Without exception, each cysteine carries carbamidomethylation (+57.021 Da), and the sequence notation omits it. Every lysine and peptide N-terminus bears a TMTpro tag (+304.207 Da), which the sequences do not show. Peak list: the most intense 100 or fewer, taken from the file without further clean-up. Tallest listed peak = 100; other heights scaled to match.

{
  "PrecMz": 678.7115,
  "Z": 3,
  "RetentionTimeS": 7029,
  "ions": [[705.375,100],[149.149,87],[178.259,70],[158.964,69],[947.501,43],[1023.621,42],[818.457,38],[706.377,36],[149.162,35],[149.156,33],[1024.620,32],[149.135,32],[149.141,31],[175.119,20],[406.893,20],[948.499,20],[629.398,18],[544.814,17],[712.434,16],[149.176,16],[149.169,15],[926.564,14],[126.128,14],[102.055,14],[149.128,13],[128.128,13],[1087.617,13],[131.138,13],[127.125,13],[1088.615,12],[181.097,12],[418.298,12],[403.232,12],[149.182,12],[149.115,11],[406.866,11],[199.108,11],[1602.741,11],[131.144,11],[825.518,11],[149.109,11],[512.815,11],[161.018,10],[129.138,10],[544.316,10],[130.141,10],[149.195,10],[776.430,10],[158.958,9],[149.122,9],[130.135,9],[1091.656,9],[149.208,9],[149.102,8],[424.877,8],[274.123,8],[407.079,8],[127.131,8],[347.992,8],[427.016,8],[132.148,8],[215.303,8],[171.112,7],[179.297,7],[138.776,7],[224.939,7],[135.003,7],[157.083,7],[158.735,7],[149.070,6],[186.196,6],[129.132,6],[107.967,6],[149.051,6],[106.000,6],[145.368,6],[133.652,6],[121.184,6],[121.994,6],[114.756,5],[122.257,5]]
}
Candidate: LGDDLEPTLM(+15.99)LLLDR - 99%
PTMs: oxidation on M10; Chemical formula: C83[13C]7H153N19[15N]2O29S; Precursor mass error: +4.3 ppm; Explained intensity: 44%; Backbone bonds with an ion: 8 of 14; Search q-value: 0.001; Protein: Cullin-associated NEDD8-dissociated protein 2 (Cand2, Q6ZQ73); Protein positions: 605-619; Residues the ladder does not order: G2-D4, P7-L9, L13-D14
Annotation:
705.375 → b4
947.501 → b6
1023.621 → y9-64
818.457 → b5
706.377 → b4 isotope
1024.620 → y9-64 isotope
175.119 → y1
948.499 → b6 isotope
629.398 → y5
712.434 → y6-64
926.564 → y8-64
126.128 → reporter
102.055 → immonium E
128.128 → reporter
1087.617 → y9
131.138 → reporter
127.125 → reporter
1088.615 → y9 isotope
418.298 → b1
403.232 → y3
131.144 → reporter
825.518 → y7-64
129.138 → reporter
544.316 → y9^2+
130.141 → reporter
776.430 → y6
130.135 → reporter
127.131 → reporter
132.148 → reporter
129.132 → reporter

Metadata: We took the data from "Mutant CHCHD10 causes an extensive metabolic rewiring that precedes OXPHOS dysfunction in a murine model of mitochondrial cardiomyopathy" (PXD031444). Taxonomy: Mus musculus. Recorded for this sample: material: heart. Digestion was done with trypsin. Acquired on Orbitrap Fusion Lumos with HCD.